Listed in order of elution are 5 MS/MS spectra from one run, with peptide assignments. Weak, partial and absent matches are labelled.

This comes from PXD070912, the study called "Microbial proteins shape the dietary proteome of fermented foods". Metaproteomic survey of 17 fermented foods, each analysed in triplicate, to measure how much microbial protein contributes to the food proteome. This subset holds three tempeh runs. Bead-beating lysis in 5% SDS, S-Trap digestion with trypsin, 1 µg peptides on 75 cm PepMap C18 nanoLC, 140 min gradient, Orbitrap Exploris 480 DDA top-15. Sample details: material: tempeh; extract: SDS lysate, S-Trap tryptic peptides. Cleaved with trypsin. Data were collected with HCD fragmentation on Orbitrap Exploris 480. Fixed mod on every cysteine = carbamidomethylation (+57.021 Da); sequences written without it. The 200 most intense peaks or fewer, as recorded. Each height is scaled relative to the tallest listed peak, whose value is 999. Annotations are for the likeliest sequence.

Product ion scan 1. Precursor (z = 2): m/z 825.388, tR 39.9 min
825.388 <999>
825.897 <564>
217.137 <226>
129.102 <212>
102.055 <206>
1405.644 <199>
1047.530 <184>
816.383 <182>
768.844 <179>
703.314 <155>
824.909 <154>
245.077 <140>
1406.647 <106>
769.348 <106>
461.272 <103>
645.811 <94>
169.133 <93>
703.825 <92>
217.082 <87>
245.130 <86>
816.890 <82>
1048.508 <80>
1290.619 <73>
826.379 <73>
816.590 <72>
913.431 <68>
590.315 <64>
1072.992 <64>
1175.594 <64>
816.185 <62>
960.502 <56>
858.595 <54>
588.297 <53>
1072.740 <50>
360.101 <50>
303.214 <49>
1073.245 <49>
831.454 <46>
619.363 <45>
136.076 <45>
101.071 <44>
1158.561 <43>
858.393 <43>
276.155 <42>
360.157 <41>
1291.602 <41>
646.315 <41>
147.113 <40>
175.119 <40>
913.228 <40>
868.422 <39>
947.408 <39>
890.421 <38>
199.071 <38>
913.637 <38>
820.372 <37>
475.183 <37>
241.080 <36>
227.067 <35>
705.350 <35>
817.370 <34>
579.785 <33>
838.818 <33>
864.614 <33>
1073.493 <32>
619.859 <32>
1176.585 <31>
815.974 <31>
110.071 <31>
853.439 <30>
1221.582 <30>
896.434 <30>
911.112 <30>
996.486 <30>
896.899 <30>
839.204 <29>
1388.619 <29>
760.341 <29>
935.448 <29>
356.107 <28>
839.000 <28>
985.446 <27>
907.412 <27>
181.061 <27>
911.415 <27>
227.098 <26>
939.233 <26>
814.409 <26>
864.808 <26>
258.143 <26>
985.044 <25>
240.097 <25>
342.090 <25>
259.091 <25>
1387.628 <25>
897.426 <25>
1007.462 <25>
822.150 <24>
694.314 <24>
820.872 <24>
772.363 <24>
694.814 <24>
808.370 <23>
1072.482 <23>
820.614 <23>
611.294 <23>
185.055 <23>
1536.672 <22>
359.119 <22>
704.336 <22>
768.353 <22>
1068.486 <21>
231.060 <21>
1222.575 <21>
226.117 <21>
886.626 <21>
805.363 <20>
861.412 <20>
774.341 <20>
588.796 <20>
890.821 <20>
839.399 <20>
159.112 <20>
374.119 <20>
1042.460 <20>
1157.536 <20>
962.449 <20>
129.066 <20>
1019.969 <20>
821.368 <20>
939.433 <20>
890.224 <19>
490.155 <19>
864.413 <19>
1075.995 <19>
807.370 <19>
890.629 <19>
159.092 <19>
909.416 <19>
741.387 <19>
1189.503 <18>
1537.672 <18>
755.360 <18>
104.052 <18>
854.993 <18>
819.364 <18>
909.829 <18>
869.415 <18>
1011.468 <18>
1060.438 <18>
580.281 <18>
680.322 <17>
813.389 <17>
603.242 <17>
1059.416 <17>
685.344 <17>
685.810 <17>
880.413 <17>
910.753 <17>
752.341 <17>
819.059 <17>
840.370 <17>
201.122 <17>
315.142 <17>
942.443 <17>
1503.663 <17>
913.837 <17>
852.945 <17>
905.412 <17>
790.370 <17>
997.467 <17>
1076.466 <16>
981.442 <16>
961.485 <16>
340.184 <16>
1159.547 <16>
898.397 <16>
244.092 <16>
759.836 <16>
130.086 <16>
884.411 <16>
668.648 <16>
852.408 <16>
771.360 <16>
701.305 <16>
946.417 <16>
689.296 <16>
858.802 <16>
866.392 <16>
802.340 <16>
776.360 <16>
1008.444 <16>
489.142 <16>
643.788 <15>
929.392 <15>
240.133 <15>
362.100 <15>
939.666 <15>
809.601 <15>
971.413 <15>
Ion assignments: 147.113 y1 +K | 276.155 y2 +E | 461.272 y4 +GK | 590.315 y5 +E | 831.454 y7 +QL | 960.502 y8 +E | 1047.530 y9 +S | 1175.594 y10 +Q | 588.297 y10++ | 1290.619 y11 +N[+0.9840] | 645.811 y11++ | 1405.644 y12 +D | 703.314 y12++ | 1536.672 y13 +M | 768.844 y13++ | 245.130 b2 +IM | 360.157 b3 +D | 475.183 b4 +N[+0.9840] | 603.242 b5 +Q | 1189.503 b10 | 1503.663 b13 +GKE | 752.341 b13++ | 129.102 y1-H2O | 130.086 y1-NH3 | 258.143 y2-H2O | 1158.561 y10-NH3 | 579.785 y10-NH3++ | 1387.628 y12-H2O | 1388.619 y12-NH3 | 694.314 y12-H2O++ | 759.836 y13-H2O++ | 760.341 y13-NH3++ | 1042.460 b9-H2O | 217.137 a2 | 816.383 prec-H2O++ | 825.388 prec++ | 199.071 internal SE-H2O | 217.082 internal SE | 231.060 internal DN[+0.9840] | 244.092 internal N[+0.9840]Q | 359.119 internal DN[+0.9840]Q | 362.100 internal MDN[+0.9840] | 101.071 imm. Q | 102.055 imm. E | 104.052 imm. M | 588.796 y10++ isotope | 646.315 y11++ isotope | 694.814 y12-H2O++ isotope | 769.348 y13++ isotope | 816.890 prec-H2O++ isotope | 825.897 prec++ isotope | 1406.647 y12 isotope | 1537.672 y13 isotope
Putative peptide: IMDN[+0.9840]QSEQLEGKEK
Probability: 99%
Could also be: none found
PTMs: deamidation on N4; Matched intensity: 54%; Bond coverage: 11 of 13; Precursor neutral mass: 1648.761 Da

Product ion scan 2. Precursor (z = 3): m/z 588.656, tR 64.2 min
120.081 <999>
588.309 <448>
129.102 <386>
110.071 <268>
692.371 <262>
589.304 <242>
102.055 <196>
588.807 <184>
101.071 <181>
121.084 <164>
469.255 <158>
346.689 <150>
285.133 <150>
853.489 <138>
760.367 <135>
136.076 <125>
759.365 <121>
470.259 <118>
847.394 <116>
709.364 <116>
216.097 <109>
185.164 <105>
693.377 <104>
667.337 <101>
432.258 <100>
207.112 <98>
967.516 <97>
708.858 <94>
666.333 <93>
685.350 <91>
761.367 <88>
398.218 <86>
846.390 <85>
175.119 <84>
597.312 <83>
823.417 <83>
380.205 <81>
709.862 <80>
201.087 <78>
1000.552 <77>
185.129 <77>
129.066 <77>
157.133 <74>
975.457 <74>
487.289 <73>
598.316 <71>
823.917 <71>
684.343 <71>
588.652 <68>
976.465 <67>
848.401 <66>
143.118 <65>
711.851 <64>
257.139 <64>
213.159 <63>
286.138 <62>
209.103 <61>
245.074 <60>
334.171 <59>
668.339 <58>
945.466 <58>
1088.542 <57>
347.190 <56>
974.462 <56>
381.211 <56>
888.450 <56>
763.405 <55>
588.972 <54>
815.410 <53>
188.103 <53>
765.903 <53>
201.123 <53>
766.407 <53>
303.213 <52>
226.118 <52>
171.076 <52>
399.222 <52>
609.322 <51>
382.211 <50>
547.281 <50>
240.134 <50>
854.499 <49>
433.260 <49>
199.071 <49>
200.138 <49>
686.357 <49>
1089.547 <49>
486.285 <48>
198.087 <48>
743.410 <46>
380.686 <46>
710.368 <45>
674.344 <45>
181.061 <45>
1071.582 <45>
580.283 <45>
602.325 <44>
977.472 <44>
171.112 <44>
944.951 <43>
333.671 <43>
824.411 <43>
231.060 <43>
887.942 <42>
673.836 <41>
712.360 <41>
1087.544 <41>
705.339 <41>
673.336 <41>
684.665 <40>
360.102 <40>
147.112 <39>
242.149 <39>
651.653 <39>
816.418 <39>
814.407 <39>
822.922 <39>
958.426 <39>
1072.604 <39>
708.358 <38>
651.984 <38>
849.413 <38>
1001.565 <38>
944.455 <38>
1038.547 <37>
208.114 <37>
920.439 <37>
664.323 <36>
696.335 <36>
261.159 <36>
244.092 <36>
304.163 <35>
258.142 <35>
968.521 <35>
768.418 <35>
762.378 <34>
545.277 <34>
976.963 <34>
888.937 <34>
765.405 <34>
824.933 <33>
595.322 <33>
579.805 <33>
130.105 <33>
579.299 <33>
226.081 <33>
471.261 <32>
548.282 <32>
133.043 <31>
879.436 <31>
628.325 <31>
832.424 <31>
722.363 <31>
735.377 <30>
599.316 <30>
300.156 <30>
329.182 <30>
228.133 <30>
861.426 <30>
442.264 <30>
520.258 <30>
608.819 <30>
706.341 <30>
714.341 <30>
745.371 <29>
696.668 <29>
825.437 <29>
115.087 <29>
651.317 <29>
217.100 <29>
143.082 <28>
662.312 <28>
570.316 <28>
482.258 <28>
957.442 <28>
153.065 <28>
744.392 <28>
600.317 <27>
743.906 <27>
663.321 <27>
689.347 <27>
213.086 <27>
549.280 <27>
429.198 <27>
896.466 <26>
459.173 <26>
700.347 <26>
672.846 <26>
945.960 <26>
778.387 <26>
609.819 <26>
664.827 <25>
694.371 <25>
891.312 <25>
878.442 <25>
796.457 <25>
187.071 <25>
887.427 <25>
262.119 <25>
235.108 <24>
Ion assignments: 175.119 y1 +R | 303.213 y2 +K | 432.258 y3 +E | 595.322 y4 +Y | 692.371 y5 +P | 346.689 y5++ | 763.405 y6 +A | 1038.547 y9 +AGF | 768.418 y13++ | 228.133 b2 +NL | 796.457 b7 | 853.489 b8 +G | 1000.552 b9 +F | 1071.582 b10 +A | 722.363 b13-NH3++ | 200.138 a2 | 300.156 internal EVA | 102.055 imm. E | 120.081 imm. F | 136.076 imm. Y | 121.084 imm. F isotope | 347.190 y5++ isotope | 433.260 y3 isotope | 693.377 y5 isotope | 854.499 b8 isotope
Putative peptide: NLIREVAGFAPYEKR selected as M+1
Probability: 99%
Could also be: none found
PTMs: none; Matched intensity: 23%; Bond coverage: 10 of 14; Precursor neutral mass: 1762.946 Da (M+1 peak)

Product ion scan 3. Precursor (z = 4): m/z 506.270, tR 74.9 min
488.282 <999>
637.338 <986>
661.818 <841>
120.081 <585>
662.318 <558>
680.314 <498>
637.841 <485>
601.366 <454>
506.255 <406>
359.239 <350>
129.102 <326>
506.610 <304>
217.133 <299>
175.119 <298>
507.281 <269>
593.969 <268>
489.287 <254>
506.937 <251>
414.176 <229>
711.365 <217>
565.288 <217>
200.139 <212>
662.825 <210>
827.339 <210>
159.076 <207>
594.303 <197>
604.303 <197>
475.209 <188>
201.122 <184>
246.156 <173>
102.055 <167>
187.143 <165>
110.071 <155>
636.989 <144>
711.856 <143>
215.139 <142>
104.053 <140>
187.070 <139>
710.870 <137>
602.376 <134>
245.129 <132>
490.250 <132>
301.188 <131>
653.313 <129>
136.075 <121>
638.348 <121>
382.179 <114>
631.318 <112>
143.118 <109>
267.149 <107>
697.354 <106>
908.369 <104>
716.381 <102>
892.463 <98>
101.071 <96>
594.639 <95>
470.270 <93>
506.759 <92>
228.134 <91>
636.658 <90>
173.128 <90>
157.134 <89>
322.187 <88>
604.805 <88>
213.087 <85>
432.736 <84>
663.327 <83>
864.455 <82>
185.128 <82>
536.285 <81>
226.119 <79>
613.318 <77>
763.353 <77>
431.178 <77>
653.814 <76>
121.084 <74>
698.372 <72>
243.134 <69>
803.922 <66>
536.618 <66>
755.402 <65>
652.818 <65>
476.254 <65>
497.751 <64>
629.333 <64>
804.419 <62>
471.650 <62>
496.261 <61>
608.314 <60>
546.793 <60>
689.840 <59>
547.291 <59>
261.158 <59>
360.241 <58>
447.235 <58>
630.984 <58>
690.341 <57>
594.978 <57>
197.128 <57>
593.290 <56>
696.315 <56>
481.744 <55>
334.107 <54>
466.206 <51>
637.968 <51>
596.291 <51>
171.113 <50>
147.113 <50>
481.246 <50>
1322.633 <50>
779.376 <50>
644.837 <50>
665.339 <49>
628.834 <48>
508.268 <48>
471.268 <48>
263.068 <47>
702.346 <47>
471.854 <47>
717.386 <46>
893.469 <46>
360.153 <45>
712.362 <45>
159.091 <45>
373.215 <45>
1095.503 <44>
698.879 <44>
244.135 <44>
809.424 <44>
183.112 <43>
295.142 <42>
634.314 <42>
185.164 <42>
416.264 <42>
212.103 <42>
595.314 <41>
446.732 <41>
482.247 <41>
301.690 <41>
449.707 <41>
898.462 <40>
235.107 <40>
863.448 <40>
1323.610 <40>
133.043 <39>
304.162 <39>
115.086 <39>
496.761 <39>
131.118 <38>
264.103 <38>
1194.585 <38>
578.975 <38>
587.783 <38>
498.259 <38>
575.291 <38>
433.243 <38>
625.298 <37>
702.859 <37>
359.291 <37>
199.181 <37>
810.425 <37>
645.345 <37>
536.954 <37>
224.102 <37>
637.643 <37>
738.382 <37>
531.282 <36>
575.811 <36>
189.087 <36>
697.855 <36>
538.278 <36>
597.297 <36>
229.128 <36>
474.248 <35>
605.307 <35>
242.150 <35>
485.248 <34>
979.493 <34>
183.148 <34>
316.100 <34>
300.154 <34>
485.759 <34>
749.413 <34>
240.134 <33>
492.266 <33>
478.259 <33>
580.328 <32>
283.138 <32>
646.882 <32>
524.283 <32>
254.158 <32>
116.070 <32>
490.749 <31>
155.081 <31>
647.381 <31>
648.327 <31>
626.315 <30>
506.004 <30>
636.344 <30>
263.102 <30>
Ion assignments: 175.119 y1 +R | 246.156 y2 +A | 359.239 y3 +I | 488.282 y4 +E | 601.366 y5 +I | 301.188 y5++ | 228.134 b2 +NI | 608.314 b5 +KHN[+0.9840] | 665.339 b6 +G | 779.376 b7 +N | 892.463 b8 +I | 446.732 b8++ | 979.493 b9 +S | 490.250 b9++ | 546.793 b10++ +L | 604.303 b11++ +D | 1322.633 b12 +D | 661.818 b12++ | 229.128 y2-NH3 | 470.270 y4-H2O | 481.246 b9-H2O++ | 538.278 b10-NH3++ | 652.818 b12-H2O++ | 653.313 b12-NH3++ | 702.346 b13-H2O++ | 200.139 a2 | 637.338 a6 | 431.178 internal SLDD | 102.055 imm. E | 110.071 imm. H | 301.690 y5++ isotope | 360.241 y3 isotope | 481.744 b9-H2O++ isotope | 482.247 b9-H2O++ 2nd isotope | 489.287 y4 isotope | 490.749 b9++ isotope | 547.291 b10++ isotope | 604.805 b11++ isotope | 605.307 b11++ 2nd isotope | 653.814 b12-NH3++ isotope | 662.318 b12++ isotope | 662.825 b12++ 2nd isotope | 663.327 b12++ 3rd isotope | 893.469 b8 isotope
Putative peptide: NIKHN[+0.9840]GNISLDDVIEIAR
Probability: 85%
Could also be: N[+0.9840]IKHNGNISLDDVIEIAR [10%]
Localization is not certain.
PTMs: deamidation on N5; Matched intensity: 37%; Bond coverage: 14 of 17; Precursor neutral mass: 2021.051 Da

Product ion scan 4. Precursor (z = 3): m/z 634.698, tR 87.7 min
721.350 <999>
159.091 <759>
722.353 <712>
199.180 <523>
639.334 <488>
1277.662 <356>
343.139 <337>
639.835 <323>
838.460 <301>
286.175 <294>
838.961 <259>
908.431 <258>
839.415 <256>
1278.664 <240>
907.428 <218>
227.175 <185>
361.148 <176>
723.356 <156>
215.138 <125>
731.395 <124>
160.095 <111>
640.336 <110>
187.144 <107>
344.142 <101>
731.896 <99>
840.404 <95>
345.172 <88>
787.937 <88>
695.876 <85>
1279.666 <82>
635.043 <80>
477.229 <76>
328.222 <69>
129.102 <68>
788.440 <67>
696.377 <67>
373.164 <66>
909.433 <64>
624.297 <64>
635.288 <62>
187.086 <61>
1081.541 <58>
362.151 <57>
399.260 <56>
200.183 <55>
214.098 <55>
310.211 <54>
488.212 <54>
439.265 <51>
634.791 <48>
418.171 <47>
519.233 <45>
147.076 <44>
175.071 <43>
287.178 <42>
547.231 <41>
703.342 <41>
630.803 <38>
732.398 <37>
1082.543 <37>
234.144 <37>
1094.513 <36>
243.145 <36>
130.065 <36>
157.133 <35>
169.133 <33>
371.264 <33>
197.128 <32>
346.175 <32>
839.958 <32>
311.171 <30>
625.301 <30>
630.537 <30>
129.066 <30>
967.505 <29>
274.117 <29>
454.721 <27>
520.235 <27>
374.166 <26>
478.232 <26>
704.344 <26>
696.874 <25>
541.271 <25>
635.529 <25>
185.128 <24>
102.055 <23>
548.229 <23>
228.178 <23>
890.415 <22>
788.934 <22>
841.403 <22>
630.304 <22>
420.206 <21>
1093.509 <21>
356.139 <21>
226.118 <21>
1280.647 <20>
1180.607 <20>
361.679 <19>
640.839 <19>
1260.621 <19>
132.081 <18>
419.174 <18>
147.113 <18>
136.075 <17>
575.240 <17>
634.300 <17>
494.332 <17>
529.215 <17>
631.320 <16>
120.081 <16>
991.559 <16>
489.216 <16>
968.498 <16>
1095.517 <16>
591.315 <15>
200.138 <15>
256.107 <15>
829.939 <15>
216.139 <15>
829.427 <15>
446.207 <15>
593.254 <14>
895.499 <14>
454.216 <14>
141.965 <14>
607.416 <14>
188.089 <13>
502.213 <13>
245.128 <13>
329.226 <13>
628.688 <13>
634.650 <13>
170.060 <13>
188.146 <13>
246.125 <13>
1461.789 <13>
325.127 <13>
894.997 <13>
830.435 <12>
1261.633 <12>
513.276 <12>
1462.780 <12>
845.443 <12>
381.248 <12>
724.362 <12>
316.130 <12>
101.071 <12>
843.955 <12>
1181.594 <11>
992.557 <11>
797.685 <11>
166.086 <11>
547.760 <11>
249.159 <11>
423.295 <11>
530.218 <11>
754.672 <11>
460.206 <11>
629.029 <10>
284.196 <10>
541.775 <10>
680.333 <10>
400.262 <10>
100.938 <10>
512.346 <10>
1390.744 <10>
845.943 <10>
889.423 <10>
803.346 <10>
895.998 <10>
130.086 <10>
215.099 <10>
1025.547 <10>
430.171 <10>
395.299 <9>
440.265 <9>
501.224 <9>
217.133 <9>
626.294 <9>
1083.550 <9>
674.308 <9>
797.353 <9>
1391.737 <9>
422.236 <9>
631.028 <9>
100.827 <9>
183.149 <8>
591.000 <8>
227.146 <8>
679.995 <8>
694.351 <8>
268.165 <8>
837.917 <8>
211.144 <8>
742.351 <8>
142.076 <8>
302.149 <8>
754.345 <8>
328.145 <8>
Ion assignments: 166.086 y1 +F | 742.351 y6 | 420.206 y7++ +P | 967.505 y8 +K | 1081.541 y9 +N | 541.271 y9++ | 1180.607 y10 +V | 1277.662 y11 +P | 639.334 y11++ | 1390.744 y12 +I | 695.876 y12++ | 1461.789 y13 +A | 731.395 y13++ | 787.937 y14++ +L | 838.460 y15++ +T | 894.997 y16++ +I | 227.175 b2 +LI | 328.222 b3 +T | 512.346 b5 +LA | 829.939 y15-NH3++ | 310.211 b3-H2O | 423.295 b4-H2O | 494.332 b5-H2O | 607.416 b6-H2O | 199.180 a2 | 268.165 internal TLA-H2O | 286.175 internal TLA | 311.171 internal PVN | 381.248 internal AIPV | 399.260 internal ITLA | 439.265 internal PVNK | 102.055 imm. E | 120.081 imm. F | 200.183 a2 isotope | 228.178 b2 isotope | 287.178 internal TLA isotope | 329.226 b3 isotope | 400.262 internal ITLA isotope | 440.265 internal PVNK isotope | 541.775 y9++ isotope | 639.835 y11++ isotope | 640.336 y11++ 2nd isotope | 640.839 y11++ 3rd isotope | 696.377 y12++ isotope | 696.874 y12++ 2nd isotope | 731.896 y13++ isotope | 732.398 y13++ 2nd isotope | 788.440 y14++ isotope | 830.435 y15-NH3++ isotope | 838.961 y15++ isotope | 895.499 y16++ isotope | 895.998 y16++ 2nd isotope | 1082.543 y9 isotope | 1083.550 y9 2nd isotope | 1278.664 y11 isotope | 1279.666 y11 2nd isotope | 1391.737 y12 isotope | 1462.780 y13 isotope
Putative peptide: LITLAIPVNKPGRFESF
Probability: 99%
Could also be: none found
PTMs: none; Matched intensity: 39%; Bond coverage: 12 of 16; Precursor neutral mass: 1901.072 Da

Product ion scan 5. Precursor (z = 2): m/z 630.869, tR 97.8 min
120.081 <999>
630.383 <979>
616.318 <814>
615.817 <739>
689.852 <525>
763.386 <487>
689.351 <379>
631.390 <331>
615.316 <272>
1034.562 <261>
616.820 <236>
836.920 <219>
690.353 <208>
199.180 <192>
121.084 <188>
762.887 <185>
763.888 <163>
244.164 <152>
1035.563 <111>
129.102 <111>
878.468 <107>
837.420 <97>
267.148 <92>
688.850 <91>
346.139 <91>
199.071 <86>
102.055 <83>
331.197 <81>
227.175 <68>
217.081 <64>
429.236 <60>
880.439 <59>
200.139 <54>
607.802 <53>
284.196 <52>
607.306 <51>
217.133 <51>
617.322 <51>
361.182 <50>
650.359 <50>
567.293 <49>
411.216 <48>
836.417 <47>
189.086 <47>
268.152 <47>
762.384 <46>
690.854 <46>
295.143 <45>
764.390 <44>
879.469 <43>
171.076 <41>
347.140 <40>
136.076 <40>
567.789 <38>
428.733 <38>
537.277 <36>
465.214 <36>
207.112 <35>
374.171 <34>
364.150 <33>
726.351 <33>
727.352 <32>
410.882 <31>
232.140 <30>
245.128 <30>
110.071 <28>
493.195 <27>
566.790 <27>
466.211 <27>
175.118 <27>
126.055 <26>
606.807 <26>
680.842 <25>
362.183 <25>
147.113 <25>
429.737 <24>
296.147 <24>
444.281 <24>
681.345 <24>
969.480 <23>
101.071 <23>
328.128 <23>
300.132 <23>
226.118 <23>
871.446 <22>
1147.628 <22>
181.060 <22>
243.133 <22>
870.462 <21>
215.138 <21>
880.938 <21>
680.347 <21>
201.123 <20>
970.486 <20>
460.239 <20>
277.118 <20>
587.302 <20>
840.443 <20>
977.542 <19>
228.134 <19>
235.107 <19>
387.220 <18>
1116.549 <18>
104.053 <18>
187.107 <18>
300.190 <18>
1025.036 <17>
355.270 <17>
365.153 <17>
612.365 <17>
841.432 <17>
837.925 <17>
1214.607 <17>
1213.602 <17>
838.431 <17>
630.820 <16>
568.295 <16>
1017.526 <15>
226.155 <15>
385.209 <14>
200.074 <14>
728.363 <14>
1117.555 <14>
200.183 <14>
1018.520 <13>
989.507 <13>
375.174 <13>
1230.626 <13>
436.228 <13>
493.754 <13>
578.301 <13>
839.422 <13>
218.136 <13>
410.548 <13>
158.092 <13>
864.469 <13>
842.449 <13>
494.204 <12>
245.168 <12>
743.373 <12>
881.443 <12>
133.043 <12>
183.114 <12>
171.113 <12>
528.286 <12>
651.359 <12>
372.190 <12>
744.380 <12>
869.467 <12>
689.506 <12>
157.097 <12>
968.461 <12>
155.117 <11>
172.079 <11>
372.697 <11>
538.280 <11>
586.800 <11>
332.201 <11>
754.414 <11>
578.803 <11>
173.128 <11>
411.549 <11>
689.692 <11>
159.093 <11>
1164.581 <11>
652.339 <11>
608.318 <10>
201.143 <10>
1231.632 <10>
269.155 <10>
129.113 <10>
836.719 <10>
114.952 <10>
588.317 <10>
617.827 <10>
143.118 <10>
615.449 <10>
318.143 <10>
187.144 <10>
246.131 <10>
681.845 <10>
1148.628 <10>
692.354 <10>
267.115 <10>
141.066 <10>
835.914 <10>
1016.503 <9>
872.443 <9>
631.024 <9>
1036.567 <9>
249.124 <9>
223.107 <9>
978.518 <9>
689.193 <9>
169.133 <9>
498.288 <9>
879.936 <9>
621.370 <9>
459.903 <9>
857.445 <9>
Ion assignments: 436.228 y3 +NRF | 537.277 y4 +T | 650.359 y5 +L | 878.468 y7 +DL | 977.542 y8 +V | 1034.562 y9 +G | 227.175 b2 +II | 284.196 b3 +G | 498.288 b5 +VD | 1017.526 y9-NH3 | 199.180 a2 | 385.209 internal IGVD | 120.081 imm. F | 129.113 imm. R | 121.084 imm. F isotope | 200.183 a2 isotope | 538.280 y4 isotope | 651.359 y5 isotope | 879.469 y7 isotope | 1035.563 y9 isotope | 1036.567 y9 2nd isotope
Putative peptide: IIGVDLLTNRF
Probability: 80%
Could also be: none found
Precursor neutral mass: 1259.723 Da